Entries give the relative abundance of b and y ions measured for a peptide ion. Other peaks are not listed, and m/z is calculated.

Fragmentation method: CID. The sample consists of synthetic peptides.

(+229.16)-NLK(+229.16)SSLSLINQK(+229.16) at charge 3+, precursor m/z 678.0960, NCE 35
344.213 | 5% <b1>; 376.276 | 20% <y1>; 407.781 | 6% <b3²⁺>; 451.297 | 7% <b4²⁺>; 457.297 | 4% <b2>; 494.813 | 23% <b5²⁺>;
504.334 | 21% <y2>; 551.355 | 30% <b6²⁺>; 594.871 | 69% <b7²⁺>; 618.377 | 77% <y3>; 651.413 | 100% <b8²⁺>; 707.955 | 70% <b9²⁺>;
731.461 | 39% <y4>; 764.977 | 43% <b10²⁺>; 788.495 | 6% <y10²⁺>; 814.555 | 3% <b3>; 829.006 | 12% <b11²⁺>; 844.545 | 19% <y5>;
931.577 | 24% <y6>; 988.619 | 1% <b5>; 1044.661 | 5% <y7>; 1101.703 | 3% <b6>; 1131.693 | 2% <y8>; 1188.735 | 2% <b7>;
1218.725 | 2% <y9>; 1301.819 | 3% <b8>; 1414.903 | 3% <b9>

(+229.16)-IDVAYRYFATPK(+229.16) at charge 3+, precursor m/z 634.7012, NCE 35
188.642 | 1% <y1²⁺>; 343.254 | 16% <b1>; 376.276 | 1% <y1>; 396.744 | 2% <y5²⁺>; 458.281 | 71% <b2>; 473.328 | 10% <y2>;
474.279 | 10% <b6²⁺>; 478.276 | 10% <y6²⁺>; 555.811 | 2% <b7²⁺>; 556.327 | 12% <y7²⁺>; 557.350 | 35% <b3>; 574.376 | 2% <y3>;
628.387 | 11% <b4>; 637.858 | 6% <y8²⁺>; 645.413 | 2% <y4>; 664.864 | 4% <b9²⁺>; 673.377 | 14% <y9²⁺>; 715.388 | 2% <b10²⁺>;
722.911 | 82% <y10²⁺>; 763.914 | 6% <b11²⁺>; 780.425 | 100% <y11²⁺>; 791.450 | 76% <b5>; 792.482 | 35% <y5>; 955.545 | 29% <y6>;
1111.646 | 13% <y7>; 1274.709 | 8% <y8>; 1345.747 | 4% <y9>

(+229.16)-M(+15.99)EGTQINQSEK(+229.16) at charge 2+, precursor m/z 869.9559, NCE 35
376.276 | 81% <y1>; 377.206 | 33% <b1>; 505.318 | 25% <y2>; 506.248 | 44% <b2>; 563.270 | 5% <b3>; 592.350 | 46% <y3>;
664.317 | 14% <b4>; 681.857 | 3% <y10²⁺>; 720.409 | 29% <y4>; 792.376 | 48% <b5>; 834.452 | 100% <y5>; 905.460 | 36% <b6>;
947.536 | 44% <y6>; 1019.503 | 22% <b7>; 1075.594 | 27% <y7>; 1147.562 | 21% <b8>; 1176.642 | 13% <y8>; 1233.664 | 84% <y9>;
1234.594 | 68% <b9>; 1362.706 | 32% <y10>; 1363.636 | 67% <b10>

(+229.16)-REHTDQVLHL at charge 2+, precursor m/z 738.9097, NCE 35
269.161 | 21% <y2>; 382.245 | 8% <y3>; 386.271 | 6% <b1>; 434.727 | 10% <b5²⁺>; 481.313 | 3% <y4>; 481.756 | 1% <y8²⁺>;
498.757 | 13% <b6²⁺>; 515.314 | 7% <b2>; 548.291 | 18% <b7²⁺>; 604.833 | 62% <b8²⁺>; 609.372 | 30% <y5>; 652.373 | 8% <b3>;
673.362 | 97% <b9²⁺>; 724.399 | 4% <y6>; 753.421 | 2% <b4>; 825.446 | 4% <y7>; 868.447 | 100% <b5>; 962.505 | 8% <y8>;
996.506 | 6% <b6>; 1091.548 | 3% <y9>; 1095.574 | 19% <b7>; 1208.658 | 58% <b8>

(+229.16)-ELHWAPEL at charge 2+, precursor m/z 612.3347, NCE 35
261.145 | 1% <y2>; 358.197 | 56% <y3>; 359.213 | 11% <b1>; 398.221 | 4% <b4²⁺>; 429.234 | 9% <y4>; 433.232 | 3% <y7²⁺>;
433.740 | 16% <b5²⁺>; 472.297 | 9% <b2>; 482.266 | 8% <b6²⁺>; 546.787 | 30% <b7²⁺>; 752.373 | 2% <y6>; 795.435 | 18% <b4>;
865.457 | 6% <y7>; 866.472 | 100% <b5>

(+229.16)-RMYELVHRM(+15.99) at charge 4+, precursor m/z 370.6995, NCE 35
230.110 | 10% <y3²⁺>; 322.154 | 15% <y2>; 336.187 | 5% <y5²⁺>; 340.691 | 5% <b3²⁺>; 386.881 | 5% <b7³⁺>; 405.212 | 66% <b4²⁺>;
438.915 | 15% <b8³⁺>; 459.213 | 20% <y3>; 461.755 | 100% <b5²⁺>; 482.239 | 2% <y7²⁺>; 511.289 | 34% <b6²⁺>; 579.818 | 2% <b7²⁺>

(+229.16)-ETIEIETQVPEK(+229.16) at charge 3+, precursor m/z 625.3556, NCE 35
301.689 | 18% <y3²⁺>; 359.213 | 2% <b1>; 376.276 | 5% <y1>; 460.260 | 1% <b2>; 465.777 | 2% <y6²⁺>; 505.318 | 4% <y2>;
573.345 | 3% <b3>; 602.371 | 100% <y3>; 701.440 | 7% <y4>; 702.387 | 10% <b4>; 707.903 | 1% <y10²⁺>; 815.471 | 9% <b5>;
829.498 | 1% <y5>; 944.514 | 10% <b6>; 1045.562 | 1% <b7>; 1173.620 | 2% <b8>; 1272.688 | 5% <b9>

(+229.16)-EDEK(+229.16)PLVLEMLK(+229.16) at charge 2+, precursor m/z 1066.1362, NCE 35
359.213 | 5% <b1>; 376.276 | 23% <y1>; 474.240 | 28% <b2>; 489.360 | 14% <y2>; 585.842 | 4% <b6²⁺>; 586.370 | 3% <y8²⁺>;
603.282 | 15% <b3>; 620.400 | 33% <y3>; 635.376 | 7% <b7²⁺>; 691.918 | 7% <b8²⁺>; 749.443 | 19% <y4>; 756.440 | 27% <b9²⁺>;
764.999 | 49% <y9²⁺>; 821.960 | 23% <b10²⁺>; 829.520 | 100% <y10²⁺>; 862.527 | 36% <y5>; 878.502 | 9% <b11²⁺>; 887.033 | 38% <y11²⁺>;
960.540 | 54% <b4>; 961.595 | 23% <y6>; 1074.679 | 2% <y7>; 1170.677 | 17% <b6>; 1171.732 | 89% <y8>; 1269.745 | 26% <b7>;
1382.830 | 15% <b8>; 1511.872 | 23% <b9>; 1528.990 | 15% <y9>; 1642.913 | 13% <b10>; 1658.033 | 14% <y10>; 1755.997 | 15% <b11>;
1773.060 | 7% <y11>

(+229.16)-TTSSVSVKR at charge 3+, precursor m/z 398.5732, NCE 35
175.119 | 67% <y1>; 201.645 | 4% <y3²⁺>; 245.161 | 29% <y4²⁺>; 294.695 | 29% <y5²⁺>; 303.214 | 33% <y2>; 331.218 | 12% <b1>;
338.211 | 17% <y6²⁺>; 381.727 | 33% <y7²⁺>; 432.266 | 17% <b2>; 489.314 | 100% <y4>; 510.300 | 29% <b8²⁺>; 519.298 | 46% <b3>;
588.383 | 38% <y5>; 606.330 | 50% <b4>; 675.415 | 4% <y6>; 705.398 | 12% <b5>

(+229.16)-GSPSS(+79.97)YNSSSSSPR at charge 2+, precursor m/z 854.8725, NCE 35
272.172 | 14% <y2>; 287.192 | 8% <b1>; 354.170 | 3% <y7²⁺>; 359.204 | 14% <y3>; 374.224 | 38% <b2>; 411.191 | 9% <y8²⁺>;
446.236 | 13% <y4>; 471.276 | 18% <b3>; 492.723 | 9% <y9²⁺>; 533.268 | 16% <y5>; 558.308 | 20% <b4>; 576.222 | 14% <y10²⁺>;
620.300 | 26% <y6>; 668.264 | 12% <y12²⁺>; 707.332 | 44% <y7>; 711.780 | 28% <y13²⁺>; 725.307 | 47% <b5>; 821.375 | 78% <y8>;
984.438 | 100% <y9>; 1002.413 | 19% <b7>; 1089.445 | 6% <b8>; 1151.437 | 10% <y10>; 1238.469 | 24% <y11>; 1263.509 | 2% <b10>;
1335.521 | 25% <y12>; 1350.541 | 5% <b11>; 1422.553 | 5% <y13>; 1437.573 | 5% <b12>; 1534.626 | 14% <b13>

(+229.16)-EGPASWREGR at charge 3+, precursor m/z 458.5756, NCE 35
175.119 | 5% <y1>; 232.140 | 44% <y2>; 259.146 | 1% <y4²⁺>; 352.185 | 6% <y5²⁺>; 359.213 | 12% <b1>; 361.183 | 16% <y3>;
395.701 | 5% <y6²⁺>; 416.234 | 30% <b2>; 431.220 | 3% <y7²⁺>; 479.746 | 6% <y8²⁺>; 507.272 | 23% <b7²⁺>; 508.257 | 51% <y9²⁺>;
517.284 | 2% <y4>; 571.793 | 100% <b8²⁺>; 584.324 | 31% <b4>; 600.304 | 16% <b9²⁺>; 671.356 | 17% <b5>; 703.363 | 2% <y5>;
857.435 | 1% <b6>

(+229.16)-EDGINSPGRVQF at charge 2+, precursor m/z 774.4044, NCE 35
294.145 | 5% <y2>; 359.213 | 13% <b1>; 393.213 | 3% <y3>; 474.240 | 88% <b2>; 531.261 | 11% <b3>; 549.314 | 3% <y4>;
578.301 | 20% <b9²⁺>; 595.302 | 2% <y11²⁺>; 606.336 | 4% <y5>; 627.836 | 10% <b10²⁺>; 644.345 | 15% <b4>; 691.865 | 44% <b11²⁺>;
703.389 | 20% <y6>; 758.388 | 27% <b5>; 790.421 | 11% <y7>; 845.420 | 25% <b6>; 904.464 | 14% <y8>; 999.494 | 4% <b8>;
1017.548 | 5% <y9>; 1074.569 | 100% <y10>; 1155.596 | 2% <b9>; 1189.596 | 16% <y11>; 1254.664 | 1% <b10>